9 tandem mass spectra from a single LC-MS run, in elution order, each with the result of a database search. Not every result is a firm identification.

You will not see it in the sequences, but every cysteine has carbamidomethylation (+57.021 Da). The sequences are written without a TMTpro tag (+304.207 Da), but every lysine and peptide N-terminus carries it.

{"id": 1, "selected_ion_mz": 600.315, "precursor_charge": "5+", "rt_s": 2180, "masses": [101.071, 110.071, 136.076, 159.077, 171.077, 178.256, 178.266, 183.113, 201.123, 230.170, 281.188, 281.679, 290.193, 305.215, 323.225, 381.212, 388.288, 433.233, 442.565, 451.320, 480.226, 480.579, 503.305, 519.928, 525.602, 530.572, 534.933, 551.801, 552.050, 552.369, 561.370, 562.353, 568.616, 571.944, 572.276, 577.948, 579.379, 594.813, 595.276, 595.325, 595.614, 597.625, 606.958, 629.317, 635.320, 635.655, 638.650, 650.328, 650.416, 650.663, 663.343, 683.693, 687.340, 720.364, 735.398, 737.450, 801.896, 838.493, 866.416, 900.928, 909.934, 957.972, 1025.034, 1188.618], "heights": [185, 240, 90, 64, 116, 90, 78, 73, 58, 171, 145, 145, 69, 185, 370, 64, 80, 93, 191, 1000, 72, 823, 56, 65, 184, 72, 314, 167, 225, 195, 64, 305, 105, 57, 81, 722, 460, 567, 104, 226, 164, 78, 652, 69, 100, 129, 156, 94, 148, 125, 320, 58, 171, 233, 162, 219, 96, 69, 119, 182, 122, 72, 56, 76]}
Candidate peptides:
#1 RAPEEVSDHNYESIQ[Deamidated]VTSAQK | low
#2 RAPEEVSDHNYESIQVTSAQK selected as M+1 | very low
Deamidation and a 13C precursor both add about 1 Da.
Fragment matches (first sequence):
101.071	immonium Q
110.071	immonium H
136.076	immonium Y
159.077	SA internal
183.113	SI-18 internal
201.123	SI internal
281.679	y2-17^2+
290.193	y2^2+
305.215	tag ion
442.565	b9^3+
451.320	y1
480.579	b10^3+
534.933	b11^3+
561.370	y2-18
562.353	y2-17
577.948	b12^3+
579.379	y2
594.813	b8^2+
606.958	b13^3+
650.416	y3
663.343	b9^2+
720.364	b10^2+
737.450	y4
801.896	b11^2+
838.493	y5
866.416	b12^2+
900.928	b13-18^2+
909.934	b13^2+
1188.618	b8

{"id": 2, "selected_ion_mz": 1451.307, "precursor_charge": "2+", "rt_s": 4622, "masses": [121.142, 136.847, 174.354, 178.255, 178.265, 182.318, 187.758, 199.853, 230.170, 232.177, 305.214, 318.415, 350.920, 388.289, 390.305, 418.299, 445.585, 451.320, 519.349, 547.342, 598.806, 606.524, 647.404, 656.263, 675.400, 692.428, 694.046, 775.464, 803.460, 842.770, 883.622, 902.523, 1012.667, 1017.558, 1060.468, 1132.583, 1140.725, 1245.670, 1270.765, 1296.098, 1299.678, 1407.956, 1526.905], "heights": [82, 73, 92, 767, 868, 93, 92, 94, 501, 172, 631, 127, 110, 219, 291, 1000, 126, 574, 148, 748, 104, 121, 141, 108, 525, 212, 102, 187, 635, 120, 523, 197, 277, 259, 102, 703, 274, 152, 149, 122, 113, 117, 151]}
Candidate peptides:
#1 LEQQVDDLEGSLEQEKK selected as M+1 | very high
Fragment matches:
305.214	tag ion
390.305	a1
418.299	b1
451.320	y1
519.349	a2
547.342	b2
647.404	a3
675.400	b3
775.464	a4
803.460	b4
883.622	y2
902.523	b5
1012.667	y3
1017.558	b6
1132.583	b7
1140.725	y4
1245.670	b8
1526.905	y8

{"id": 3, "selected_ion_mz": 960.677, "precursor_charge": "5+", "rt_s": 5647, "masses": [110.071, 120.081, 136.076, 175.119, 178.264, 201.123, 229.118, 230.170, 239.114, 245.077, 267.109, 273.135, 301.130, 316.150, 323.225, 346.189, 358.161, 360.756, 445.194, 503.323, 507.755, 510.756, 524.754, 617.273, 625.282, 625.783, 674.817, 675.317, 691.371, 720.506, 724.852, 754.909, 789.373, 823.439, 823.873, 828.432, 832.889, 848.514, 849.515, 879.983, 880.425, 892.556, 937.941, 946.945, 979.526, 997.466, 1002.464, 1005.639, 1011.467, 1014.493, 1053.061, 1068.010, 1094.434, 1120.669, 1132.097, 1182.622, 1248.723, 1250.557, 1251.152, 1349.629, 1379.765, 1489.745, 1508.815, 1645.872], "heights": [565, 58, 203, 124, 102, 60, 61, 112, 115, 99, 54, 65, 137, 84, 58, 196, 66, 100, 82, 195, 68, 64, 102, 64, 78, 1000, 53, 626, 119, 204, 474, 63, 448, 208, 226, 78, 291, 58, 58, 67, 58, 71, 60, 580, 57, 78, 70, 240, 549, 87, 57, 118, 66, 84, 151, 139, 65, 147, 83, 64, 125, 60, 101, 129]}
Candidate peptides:
#1 RDDNNESDVVESLDEIYHTGTFAQIHEMQDLGDKLR selected as M+1 | very high
Fragment matches:
110.071	immonium H
120.081	immonium F
136.076	immonium Y
175.119	y1
201.123	SL internal
229.118	VE internal
239.114	HT internal
245.077	DE internal
267.109	HE internal
273.135	YH-28 internal
301.130	YH internal
316.150	VES internal
346.189	b3^2+
358.161	LDE internal
360.756	y3^2+
445.194	ESLD internal
503.323	y6^2+
524.754	b6^2+
617.273	b8-17^2+
625.783	b8^2+
675.317	b9^2+
691.371	b3
720.506	y3
724.852	b10^2+
754.909	y10^2+
789.373	b11^2+
823.439	y11^2+
832.889	b12^2+
879.983	y12^2+
880.425	b13-18^2+
892.556	y5
937.941	b14-18^2+
946.945	b14^2+
979.526	y14^2+
1002.464	b15-18^2+
1005.639	y6
1011.467	b15^2+
1053.061	y15^2+
1068.010	b16^2+
1120.669	y7
1132.097	y17^2+
1182.622	y18^2+
1248.723	y8
1250.557	b8
1251.152	y19^2+
1349.629	b9
1379.765	y9
1508.815	y10
1645.872	y11

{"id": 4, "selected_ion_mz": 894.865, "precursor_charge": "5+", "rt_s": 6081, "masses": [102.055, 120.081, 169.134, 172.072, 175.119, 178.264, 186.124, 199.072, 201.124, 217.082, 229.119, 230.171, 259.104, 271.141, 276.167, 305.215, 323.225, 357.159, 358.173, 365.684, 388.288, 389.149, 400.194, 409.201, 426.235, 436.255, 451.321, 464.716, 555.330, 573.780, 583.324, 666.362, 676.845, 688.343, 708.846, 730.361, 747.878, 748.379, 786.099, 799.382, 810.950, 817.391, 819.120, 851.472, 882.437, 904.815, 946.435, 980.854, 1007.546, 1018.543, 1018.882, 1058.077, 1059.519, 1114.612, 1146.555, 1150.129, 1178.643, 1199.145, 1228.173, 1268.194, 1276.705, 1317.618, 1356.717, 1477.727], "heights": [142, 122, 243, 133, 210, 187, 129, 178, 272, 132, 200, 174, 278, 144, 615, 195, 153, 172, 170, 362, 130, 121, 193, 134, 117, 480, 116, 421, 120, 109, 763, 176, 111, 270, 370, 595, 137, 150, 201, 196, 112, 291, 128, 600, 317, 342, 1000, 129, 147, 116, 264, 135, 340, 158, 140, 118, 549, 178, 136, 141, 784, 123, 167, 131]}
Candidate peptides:
#1 MFM[Oxidation]SELSGNVIDICPVGALTSKPYAFTARPWETR selected as M+1 | very high
Fragment matches:
102.055	immonium E
120.081	immonium F
172.072	GN internal
175.119	y1
199.072	SE-18 internal
201.124	LS internal
217.082	SE internal
229.119	ID internal
259.104	SGN internal
271.141	GNV internal
276.167	y2
305.215	tag ion
357.159	CPV internal
358.173	SGNV internal
389.149	DIC internal
436.255	b1
555.330	a2
583.324	b2
666.362	b3-64
688.343	y5
730.361	b3
747.878	y12^2+
748.379	y12^2+ iso1
786.099	y18^3+
799.382	b4-18
817.391	b4
819.120	y19^3+
851.472	y20^3+
882.437	b5-64
904.815	y21^3+
946.435	b5
980.854	y23^3+
1007.546	y14^2+
1018.543	y24^3+
1018.882	y24^3+ iso1
1058.077	y15^2+
1059.519	b6
1114.612	y16^2+
1146.555	b7
1150.129	y17^2+
1178.643	y18^2+
1228.173	y19^2+
1268.194	y20-17^2+
1276.705	y20^2+
1317.618	b9
1356.717	y21^2+
1477.727	y12-17

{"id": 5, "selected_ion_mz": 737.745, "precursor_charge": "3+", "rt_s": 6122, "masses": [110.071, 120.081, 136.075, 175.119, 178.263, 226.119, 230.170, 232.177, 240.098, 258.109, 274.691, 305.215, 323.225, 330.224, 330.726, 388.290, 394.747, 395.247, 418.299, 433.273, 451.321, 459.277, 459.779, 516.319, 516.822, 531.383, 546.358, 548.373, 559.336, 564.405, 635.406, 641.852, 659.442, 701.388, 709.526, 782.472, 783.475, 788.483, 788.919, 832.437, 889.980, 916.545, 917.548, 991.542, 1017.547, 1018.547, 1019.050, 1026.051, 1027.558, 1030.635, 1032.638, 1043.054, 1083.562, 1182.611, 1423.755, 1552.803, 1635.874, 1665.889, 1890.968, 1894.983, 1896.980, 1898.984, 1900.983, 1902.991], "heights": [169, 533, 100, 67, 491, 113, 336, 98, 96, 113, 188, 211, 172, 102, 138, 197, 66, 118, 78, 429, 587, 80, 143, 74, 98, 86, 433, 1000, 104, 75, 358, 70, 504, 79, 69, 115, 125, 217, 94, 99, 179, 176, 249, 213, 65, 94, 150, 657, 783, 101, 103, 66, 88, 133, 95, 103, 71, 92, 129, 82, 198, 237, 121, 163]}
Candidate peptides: no peptide assigned

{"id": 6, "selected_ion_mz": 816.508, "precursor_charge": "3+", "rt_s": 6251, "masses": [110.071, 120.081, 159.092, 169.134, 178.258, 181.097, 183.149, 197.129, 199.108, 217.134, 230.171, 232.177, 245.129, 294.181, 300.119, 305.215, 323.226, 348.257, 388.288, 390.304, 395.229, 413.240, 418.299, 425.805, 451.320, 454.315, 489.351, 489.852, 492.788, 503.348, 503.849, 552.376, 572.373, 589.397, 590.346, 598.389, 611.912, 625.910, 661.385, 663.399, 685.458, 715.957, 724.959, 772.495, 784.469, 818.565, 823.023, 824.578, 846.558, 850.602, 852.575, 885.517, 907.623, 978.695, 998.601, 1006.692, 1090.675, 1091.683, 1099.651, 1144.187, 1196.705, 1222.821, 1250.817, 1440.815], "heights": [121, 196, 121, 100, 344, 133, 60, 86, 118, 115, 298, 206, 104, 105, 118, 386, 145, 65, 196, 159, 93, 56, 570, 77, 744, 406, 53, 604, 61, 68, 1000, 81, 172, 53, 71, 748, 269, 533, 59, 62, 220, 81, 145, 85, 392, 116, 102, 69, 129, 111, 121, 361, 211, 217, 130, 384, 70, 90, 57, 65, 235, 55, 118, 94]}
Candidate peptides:
#1 IKGVPFPTLTWFK selected as M+1 | very high
Fragment matches:
120.081	immonium F
159.092	immonium W
169.134	VP-28 internal
181.097	PT-18 internal
197.129	VP internal
199.108	PT internal
217.134	PF-28 internal
245.129	PF internal
305.215	tag ion
390.304	a1
413.240	PTLT internal
418.299	b1
425.805	b2^2+
451.320	y1
454.315	b3^2+
503.849	b4^2+
552.376	b5^2+
589.397	KGV internal
590.346	y7-17^2+
598.389	y2
625.910	b6^2+
715.957	b8-18^2+
724.959	b8^2+
772.495	b9-18^2+
784.469	y3
823.023	b10-18^2+
850.602	b2
885.517	y4
907.623	b3
978.695	a4
998.601	y5
1006.692	b4
1099.651	y6
1196.705	y7
1222.821	a6
1250.817	b6
1440.815	y9

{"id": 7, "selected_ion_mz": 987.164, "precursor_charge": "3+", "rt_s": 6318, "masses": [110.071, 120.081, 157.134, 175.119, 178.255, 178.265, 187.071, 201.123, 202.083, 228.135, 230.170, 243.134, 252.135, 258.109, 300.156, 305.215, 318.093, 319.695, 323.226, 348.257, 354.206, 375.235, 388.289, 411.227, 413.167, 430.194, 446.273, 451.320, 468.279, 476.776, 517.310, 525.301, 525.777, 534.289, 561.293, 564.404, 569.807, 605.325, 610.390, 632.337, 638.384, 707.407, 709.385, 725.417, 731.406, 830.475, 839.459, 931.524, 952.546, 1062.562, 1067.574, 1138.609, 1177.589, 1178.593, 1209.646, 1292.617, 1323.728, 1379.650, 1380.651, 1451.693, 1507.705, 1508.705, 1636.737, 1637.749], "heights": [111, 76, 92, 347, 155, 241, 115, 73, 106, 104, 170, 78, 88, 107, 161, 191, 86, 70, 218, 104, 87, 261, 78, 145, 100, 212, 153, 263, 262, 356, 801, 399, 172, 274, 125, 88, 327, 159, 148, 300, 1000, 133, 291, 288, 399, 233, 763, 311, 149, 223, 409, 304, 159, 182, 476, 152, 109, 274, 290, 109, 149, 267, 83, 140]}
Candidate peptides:
#1 YGISNLDAAIEGASDDMTVVDAASLR selected as M+1 | very high
Fragment matches:
175.119	y1
187.071	DA internal
201.123	IS internal
202.083	SN internal
228.135	NL internal
243.134	IE internal
258.109	DAA internal
300.156	LDA internal
305.215	tag ion
318.093	SDD internal
375.235	y3
430.194	SNLD internal
446.273	y4
468.279	b1
517.310	y5
525.301	b2
610.390	a3
632.337	y6
638.384	b3
707.407	b4-18
725.417	b4
731.406	y7
830.475	y8
839.459	b5
931.524	y9
952.546	b6
1062.562	y10
1067.574	b7
1138.609	b8
1177.589	y11
1178.593	y11 iso1
1209.646	b9
1292.617	y12
1379.650	y13
1380.651	y13 iso1
1507.705	y15
1508.705	y15 iso1
1636.737	y16
1637.749	y16 iso1

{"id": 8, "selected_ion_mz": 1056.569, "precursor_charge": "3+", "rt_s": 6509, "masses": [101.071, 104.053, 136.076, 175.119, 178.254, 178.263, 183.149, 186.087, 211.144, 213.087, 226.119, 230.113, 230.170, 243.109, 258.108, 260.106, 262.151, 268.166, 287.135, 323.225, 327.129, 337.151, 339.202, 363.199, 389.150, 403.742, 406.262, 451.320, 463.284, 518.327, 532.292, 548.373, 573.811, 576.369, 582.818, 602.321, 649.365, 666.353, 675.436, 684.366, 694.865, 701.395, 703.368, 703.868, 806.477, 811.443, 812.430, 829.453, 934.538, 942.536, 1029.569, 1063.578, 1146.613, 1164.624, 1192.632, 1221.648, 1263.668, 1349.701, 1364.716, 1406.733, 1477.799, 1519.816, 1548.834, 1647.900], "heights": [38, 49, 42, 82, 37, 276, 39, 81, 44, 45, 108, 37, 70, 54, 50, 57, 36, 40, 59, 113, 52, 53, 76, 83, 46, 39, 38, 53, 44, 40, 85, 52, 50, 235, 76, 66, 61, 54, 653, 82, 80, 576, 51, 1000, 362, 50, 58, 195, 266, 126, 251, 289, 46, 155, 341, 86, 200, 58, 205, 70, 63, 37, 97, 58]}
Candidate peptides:
#1 TGLVMQETGQGLVALTAYSLQPQLTSR selected as M+1 | high
Fragment matches:
101.071	immonium Q
104.053	immonium M
136.076	immonium Y
175.119	y1
186.087	GQ internal
226.119	QP internal
230.113	QE-28 internal
243.109	GQG internal
258.108	QE internal
260.106	MQ internal
262.151	y2
287.135	TGQ internal
339.202	LQP internal
363.199	y3
389.150	MQE internal
406.262	b1
463.284	b2
548.373	a3
576.369	b3
675.436	b4
684.366	y6-17
701.395	y6
806.477	b5
811.443	y7-18
812.430	y7-17
829.453	y7
934.538	b6
942.536	y8
1029.569	y9
1063.578	b7
1146.613	b8-18
1164.624	b8
1192.632	y10
1221.648	b9
1263.668	y11
1349.701	b10
1364.716	y12
1406.733	b11
1477.799	y13
1519.816	b12
1548.834	y14
1647.900	y15

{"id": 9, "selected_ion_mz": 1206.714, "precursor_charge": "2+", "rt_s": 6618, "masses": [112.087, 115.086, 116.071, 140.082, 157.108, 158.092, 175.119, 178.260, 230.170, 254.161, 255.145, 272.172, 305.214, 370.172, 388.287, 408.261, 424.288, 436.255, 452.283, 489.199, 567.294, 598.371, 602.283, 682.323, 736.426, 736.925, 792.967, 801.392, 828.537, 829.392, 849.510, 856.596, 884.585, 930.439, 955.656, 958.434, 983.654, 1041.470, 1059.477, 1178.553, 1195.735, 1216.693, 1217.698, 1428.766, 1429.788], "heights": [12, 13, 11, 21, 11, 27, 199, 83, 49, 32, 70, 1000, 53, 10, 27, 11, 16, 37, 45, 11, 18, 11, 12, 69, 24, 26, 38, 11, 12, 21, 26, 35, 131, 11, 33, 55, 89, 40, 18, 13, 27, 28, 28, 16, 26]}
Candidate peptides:
#1 FKVPDFELLLLTDPR selected as M+1 | very high
Fragment matches:
112.087	immonium R-17
157.108	y1-18
158.092	y1-17
175.119	y1
254.161	y2-18
255.145	y2-17
272.172	y2
305.214	tag ion
370.172	y3-17
424.288	a1
452.283	b1
489.199	PDFE internal
602.283	PDFEL internal
736.426	b7^2+
736.925	b7^2+ iso1
792.967	b8^2+
849.510	b9^2+
856.596	a2
884.585	b2
955.656	a3
983.654	b3
1195.735	b5
1216.693	y10
1217.698	y10 iso1
1428.766	y12

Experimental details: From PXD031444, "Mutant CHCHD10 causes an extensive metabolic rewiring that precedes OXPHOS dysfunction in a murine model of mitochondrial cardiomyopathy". Species of origin: Mus musculus. Conditions of this sample: material: heart. Peptides were generated by digestion with trypsin. Fragmentation: HCD; instrument: Orbitrap Fusion Lumos.